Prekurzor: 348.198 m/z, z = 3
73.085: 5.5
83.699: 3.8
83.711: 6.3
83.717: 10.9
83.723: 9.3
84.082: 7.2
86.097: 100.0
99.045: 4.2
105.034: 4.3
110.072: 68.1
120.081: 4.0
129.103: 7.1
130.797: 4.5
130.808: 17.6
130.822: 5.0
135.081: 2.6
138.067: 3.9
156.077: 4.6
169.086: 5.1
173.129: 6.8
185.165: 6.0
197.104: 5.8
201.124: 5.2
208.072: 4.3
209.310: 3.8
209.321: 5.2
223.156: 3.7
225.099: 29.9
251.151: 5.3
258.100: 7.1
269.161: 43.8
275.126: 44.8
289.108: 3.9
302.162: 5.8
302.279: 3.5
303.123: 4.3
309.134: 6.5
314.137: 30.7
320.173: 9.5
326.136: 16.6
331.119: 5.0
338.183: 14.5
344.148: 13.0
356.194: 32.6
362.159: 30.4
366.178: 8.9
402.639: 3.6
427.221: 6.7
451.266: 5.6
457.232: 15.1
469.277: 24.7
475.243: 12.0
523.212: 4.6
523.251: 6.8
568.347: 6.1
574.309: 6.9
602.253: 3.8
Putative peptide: HHSLVLSHL [strong]
Modifications: none
Organism: Homo sapiens
Measured neutral mass: 1041.572 Da
Residues the ladder does not order: H8-L9
Interpreted peaks:
immonium L/I: 86.10
immonium H: 110.07
b2^2: 138.07
internal SL-28: 173.13
internal HS-28: 197.10
internal SL: 201.12
internal HS: 225.10
y2-18: 251.15
y2: 269.16
b2: 275.13
y3-18: 338.18
b3-18: 344.15
y3: 356.19
b3: 362.16
y4-18: 451.27
b4-18: 457.23
y4: 469.28
b4: 475.24
y5: 568.35
b5: 574.31

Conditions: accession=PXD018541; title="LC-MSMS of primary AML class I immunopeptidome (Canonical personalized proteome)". Sample origin: Homo sapiens. Sample conditions: material: leukemic blasts; clinical group: acute myeloid leukemia; extract: MHC class I peptides. The samples were not digested with a protease. The instrument in this experiment was Q Exactive HF.